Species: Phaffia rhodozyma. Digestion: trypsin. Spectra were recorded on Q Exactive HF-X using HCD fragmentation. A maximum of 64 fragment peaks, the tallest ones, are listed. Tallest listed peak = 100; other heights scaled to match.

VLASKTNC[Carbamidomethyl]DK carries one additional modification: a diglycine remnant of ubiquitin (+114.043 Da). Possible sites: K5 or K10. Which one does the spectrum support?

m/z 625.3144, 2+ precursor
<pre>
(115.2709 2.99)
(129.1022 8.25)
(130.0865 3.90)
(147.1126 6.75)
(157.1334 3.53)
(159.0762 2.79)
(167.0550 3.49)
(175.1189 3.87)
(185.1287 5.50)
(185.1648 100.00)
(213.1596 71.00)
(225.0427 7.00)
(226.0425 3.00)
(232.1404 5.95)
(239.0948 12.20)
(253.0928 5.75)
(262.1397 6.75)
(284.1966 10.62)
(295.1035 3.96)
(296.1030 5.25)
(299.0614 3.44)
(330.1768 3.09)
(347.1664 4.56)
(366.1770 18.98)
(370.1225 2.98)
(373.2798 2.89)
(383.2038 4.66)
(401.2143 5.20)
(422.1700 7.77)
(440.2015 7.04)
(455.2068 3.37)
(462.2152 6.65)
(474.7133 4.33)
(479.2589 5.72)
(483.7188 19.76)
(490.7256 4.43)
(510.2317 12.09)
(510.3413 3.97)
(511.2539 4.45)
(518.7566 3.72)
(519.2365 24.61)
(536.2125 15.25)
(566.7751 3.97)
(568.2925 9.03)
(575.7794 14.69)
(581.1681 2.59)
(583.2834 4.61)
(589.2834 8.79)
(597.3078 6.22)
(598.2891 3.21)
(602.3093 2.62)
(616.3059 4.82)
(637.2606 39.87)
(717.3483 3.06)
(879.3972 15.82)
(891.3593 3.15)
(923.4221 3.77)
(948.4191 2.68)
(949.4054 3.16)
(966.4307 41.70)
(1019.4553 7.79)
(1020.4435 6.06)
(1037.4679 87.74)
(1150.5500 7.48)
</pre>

The modified residue is K5: VLASK[GG]TNC[Carbamidomethyl]DK. The assignment to K5 agrees with y1+ at 147.1126, y3+ at 422.1700 and y5+ at 637.2606, while the assignment to K10 does not.

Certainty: 0.99
Identified fragments: y1-H2O+ 129.1022; y1-NH3+ 130.0865; y1+ 147.1126; int LA-CO 157.1334; int AS 159.0762; int LA 185.1287; a2+ 185.1648; b2+ 213.1596; y2+ 262.1397; b3+ 284.1966; int SK[GG] 330.1768; int ASK[GG]-H2O 383.2038; int ASK[GG] 401.2143; y3+ 422.1700; y6++ 440.2015; y7-H2O++ 474.7133; y7++ 483.7188; y8-H2O++ 510.2317; y8++ 519.2365; y4+ 536.2125; y9-H2O++ 566.7751; y9++ 575.7794; prec-H2O++ 616.3059; y5+ 637.2606; y6+ 879.3972; y7-H2O+ 948.4191; y7-NH3+ 949.4054; y7+ 966.4307; y8-H2O+ 1019.4553; y8-NH3+ 1020.4435; y8+ 1037.4679; y9+ 1150.5500